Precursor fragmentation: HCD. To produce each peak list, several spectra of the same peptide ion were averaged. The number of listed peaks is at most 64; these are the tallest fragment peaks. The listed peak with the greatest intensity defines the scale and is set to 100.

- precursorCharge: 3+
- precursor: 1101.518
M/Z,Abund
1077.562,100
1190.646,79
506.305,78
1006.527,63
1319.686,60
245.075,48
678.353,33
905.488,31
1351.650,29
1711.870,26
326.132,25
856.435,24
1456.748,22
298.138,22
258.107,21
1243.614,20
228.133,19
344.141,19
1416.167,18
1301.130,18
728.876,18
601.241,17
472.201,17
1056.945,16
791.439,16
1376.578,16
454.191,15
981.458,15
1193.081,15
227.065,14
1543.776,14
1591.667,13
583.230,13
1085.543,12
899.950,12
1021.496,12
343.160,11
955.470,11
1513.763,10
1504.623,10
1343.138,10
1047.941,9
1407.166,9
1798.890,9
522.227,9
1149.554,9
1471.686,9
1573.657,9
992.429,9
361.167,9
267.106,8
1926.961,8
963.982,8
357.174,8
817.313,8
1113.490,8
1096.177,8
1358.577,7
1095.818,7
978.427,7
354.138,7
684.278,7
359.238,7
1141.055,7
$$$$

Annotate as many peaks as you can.
227.065 -> b2-H2O, 228.133 -> internal VQ, 245.075 -> b2, 258.107 -> internal QE, 267.106 -> internal HE, 326.132 -> b3-H2O, 343.160 -> internal DVQ, 344.141 -> b3, 354.138 -> internal SHE, 357.174 -> internal VQE, 359.238 -> y3, 454.191 -> b4-H2O, 472.201 -> b4, 506.305 -> y4, 522.227 -> internal PASHE, 583.230 -> b5-H2O, 601.241 -> b5, 678.353 -> y6, 684.278 -> b6-H2O, 728.876 -> y13^2, 791.439 -> y7, 817.313 -> b7, 856.435 -> y16^2, 899.950 -> y17^2, 905.488 -> y8, 955.470 -> y18-NH3^2, 963.982 -> y18^2, 992.429 -> b18^2, 1006.527 -> y9, 1021.496 -> y19^2, 1047.941 -> b19-H2O^2, 1056.945 -> b19^2, 1077.562 -> y10, 1085.543 -> y20^2, 1113.490 -> b20^2, 1141.055 -> y21-NH3^2, 1190.646 -> y11, 1193.081 -> y22^2, 1243.614 -> y23^2, 1301.130 -> y24^2, 1319.686 -> y12, 1343.138 -> y25-NH3^2, 1351.650 -> y25^2, 1358.577 -> b12-H2O, 1376.578 -> b12, 1407.166 -> y26-H2O^2, 1416.167 -> y26^2, 1456.748 -> y13, 1471.686 -> y27-NH3^2, 1504.623 -> b13, 1543.776 -> y14, 1573.657 -> b14-H2O, 1591.667 -> b14, 1711.870 -> y16, 1798.890 -> y17, 1926.961 -> y18

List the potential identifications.
EDVQETDTSQKDQSPASHEIATNLGDFALR
Certainty: firm